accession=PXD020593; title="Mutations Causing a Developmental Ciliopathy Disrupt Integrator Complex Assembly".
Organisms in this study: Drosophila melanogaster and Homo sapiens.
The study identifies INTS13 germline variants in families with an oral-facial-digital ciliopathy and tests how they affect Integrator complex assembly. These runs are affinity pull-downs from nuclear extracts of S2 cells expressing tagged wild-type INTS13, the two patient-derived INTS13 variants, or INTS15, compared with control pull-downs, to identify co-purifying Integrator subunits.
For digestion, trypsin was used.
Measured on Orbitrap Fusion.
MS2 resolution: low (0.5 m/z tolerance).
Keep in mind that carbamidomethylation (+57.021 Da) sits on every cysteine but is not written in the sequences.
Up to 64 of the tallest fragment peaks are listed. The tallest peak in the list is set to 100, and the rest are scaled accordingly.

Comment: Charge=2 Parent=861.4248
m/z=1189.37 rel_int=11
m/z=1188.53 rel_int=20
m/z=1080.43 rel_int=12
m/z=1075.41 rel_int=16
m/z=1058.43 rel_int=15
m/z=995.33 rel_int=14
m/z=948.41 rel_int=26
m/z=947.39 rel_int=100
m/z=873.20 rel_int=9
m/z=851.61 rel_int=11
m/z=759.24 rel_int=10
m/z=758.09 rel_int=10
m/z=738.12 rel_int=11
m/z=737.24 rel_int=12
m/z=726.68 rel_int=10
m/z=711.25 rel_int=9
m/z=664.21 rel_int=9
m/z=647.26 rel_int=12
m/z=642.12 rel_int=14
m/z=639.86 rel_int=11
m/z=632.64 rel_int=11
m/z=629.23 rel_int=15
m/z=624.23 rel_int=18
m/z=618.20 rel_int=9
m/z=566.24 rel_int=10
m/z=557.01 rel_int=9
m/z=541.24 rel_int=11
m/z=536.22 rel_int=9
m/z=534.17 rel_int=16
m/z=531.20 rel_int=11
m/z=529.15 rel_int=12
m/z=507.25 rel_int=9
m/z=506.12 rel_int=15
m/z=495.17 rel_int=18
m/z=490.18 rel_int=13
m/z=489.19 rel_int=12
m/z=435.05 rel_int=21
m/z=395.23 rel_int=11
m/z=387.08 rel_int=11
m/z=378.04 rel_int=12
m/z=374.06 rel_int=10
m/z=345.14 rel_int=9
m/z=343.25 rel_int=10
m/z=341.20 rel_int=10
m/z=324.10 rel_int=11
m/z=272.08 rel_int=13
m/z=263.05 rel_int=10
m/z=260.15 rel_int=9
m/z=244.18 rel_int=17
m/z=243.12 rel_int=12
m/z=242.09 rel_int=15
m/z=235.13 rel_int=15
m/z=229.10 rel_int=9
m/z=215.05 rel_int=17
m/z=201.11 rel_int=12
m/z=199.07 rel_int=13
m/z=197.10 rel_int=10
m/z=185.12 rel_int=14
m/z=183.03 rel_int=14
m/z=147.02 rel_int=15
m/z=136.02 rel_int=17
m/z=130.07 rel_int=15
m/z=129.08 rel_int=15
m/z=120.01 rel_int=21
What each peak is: 147.02 is y1 +K; 495.17 is y4 +SCT; 624.23 is y5 +E; 737.24 is y6 +I; 947.39 is y8 +PI; 1075.41 is y9 +Q; 1188.53 is y10 +L; 263.05 is b2 +DF; 378.04 is b3 +D; 435.05 is b4 +G; 534.17 is b5 +V; 647.26 is b6 +L; 129.08 is y1-H2O; 1058.43 is y9-NH3; 629.23 is b6-H2O; 1080.43 is b10-H2O; 506.12 is a5; 120.01 is imm(F); 948.41 is y8 isotope; 1189.37 is y10 isotope
Peptide matches: {"DFDGVLQPIIESCTK": "confident, 99%"}
Mods: only the fixed ones | Chemical formula: C75H120N18O26S | Monoisotopic mass: 1720.8342 Da | Precursor error: +0.5 ppm | Share of listed intensity explained: 44% | Cleavages seen: 10 of 14 | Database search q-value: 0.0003 | Species: Drosophila melanogaster | Observed mass: 1720.835 Da | Order not shown by the fragments: D1-F2, P8-I9, S12-T14